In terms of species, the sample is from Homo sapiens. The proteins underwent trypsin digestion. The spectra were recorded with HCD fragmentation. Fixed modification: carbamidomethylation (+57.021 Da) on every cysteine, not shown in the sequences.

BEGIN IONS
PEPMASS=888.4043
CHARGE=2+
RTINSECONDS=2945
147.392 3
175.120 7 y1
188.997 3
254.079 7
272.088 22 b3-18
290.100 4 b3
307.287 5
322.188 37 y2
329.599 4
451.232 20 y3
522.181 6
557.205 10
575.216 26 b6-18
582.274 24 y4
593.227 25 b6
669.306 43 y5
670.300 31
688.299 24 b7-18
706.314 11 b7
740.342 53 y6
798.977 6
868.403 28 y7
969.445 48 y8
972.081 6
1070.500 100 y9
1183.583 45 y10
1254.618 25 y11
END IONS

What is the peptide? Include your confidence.
1. DSSMTAITTQASMEFR, firm

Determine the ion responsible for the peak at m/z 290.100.
Ion b3 is the peak at m/z 290.100: the first 3 residues (DSS), charge 1+.

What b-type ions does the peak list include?
b3, b6 and b7.